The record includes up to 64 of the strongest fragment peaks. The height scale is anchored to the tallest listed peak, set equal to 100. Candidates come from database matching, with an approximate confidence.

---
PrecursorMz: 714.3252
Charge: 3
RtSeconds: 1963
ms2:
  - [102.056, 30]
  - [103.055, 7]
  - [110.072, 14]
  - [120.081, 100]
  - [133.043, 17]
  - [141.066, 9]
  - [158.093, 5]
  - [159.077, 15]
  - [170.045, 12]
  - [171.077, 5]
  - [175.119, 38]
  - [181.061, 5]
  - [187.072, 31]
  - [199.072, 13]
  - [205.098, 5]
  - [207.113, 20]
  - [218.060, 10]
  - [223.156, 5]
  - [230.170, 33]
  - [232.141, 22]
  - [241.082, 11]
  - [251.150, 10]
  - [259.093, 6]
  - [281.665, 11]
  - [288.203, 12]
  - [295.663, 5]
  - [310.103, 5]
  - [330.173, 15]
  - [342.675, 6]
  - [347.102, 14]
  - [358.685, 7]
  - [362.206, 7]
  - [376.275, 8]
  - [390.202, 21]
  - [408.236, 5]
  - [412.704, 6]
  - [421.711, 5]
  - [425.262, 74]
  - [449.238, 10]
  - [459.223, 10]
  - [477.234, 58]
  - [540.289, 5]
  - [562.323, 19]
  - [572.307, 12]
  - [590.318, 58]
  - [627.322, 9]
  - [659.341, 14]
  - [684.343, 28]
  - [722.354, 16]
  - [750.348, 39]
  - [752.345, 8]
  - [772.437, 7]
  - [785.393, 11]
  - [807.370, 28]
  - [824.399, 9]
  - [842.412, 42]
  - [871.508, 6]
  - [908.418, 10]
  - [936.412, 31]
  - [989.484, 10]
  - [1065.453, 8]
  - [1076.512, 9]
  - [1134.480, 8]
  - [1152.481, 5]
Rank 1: [TMT6plex]-C[Carbamidomethyl]SLC[Carbamidomethyl]GEESFGTGSDHLR 0.99
Formula: C84[13C]4H138N25[15N]O32S2
Theoretical neutral mass: 2139.9516 Da
Precursor mass error: +1.0 ppm
Intensity explained: 84%
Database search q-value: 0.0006
Protein's organism: Mus musculus
Observed mass: 2139.954 Da
Residues the ladder does not order: none
Annotated peaks: 120.081 is immonium F, 425.262 is y3, 477.234 is b2, 590.318 is b3, 842.412 is y8, 750.348 is b4, 175.119 is y1, 230.170 is cleaved tag, 936.412 is b6, 187.072 is GE internal, 102.056 is immonium E, 684.343 is y6, 807.370 is b5, 390.202 is b1, 562.323 is a3, 133.043 is immonium C(cam), 722.354 is a4, 159.077 is GT internal, 347.102 is C[Carbamidomethyl]GE internal, 110.072 is immonium H, 572.307 is b3-H2O, 288.203 is y2, 785.393 is y7, 241.082 is EE-H2O internal, 908.418 is a6, 251.150 is HL internal, 989.484 is y9, 459.223 is b2-H2O, 449.238 is a2, 218.060 is C[Carbamidomethyl]G internal, 824.399 is y8-H2O, 627.322 is y5, 1076.512 is y10, 141.066 is GT-H2O internal, 1134.480 is b8-H2O, 1065.453 is b7, 362.206 is a1, 259.093 is EE internal, 412.704 is y8-H2O 2+, 342.675 is y6 2+, 408.236 is y3-NH3, 540.289 is y4, 421.711 is y8 2+, 158.093 is y1-NH3, 1152.481 is b8, 205.098 is FG internal, 223.156 is HL-CO internal

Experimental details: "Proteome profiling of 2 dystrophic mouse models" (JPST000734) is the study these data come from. Species sampled: Mus musculus. Conditions of this sample: strain: C57BL/6 background; material: tibialis anterior muscle; health: mixed: healthy and Duchenne muscular dystrophy models; time: 80 weeks of age; multiplexed genotypes: wild type, mdx, mdx52 (3 mice each); fraction: IEF fraction 57. Proteolysis: trypsin. Data were collected with HCD fragmentation on Q Exactive.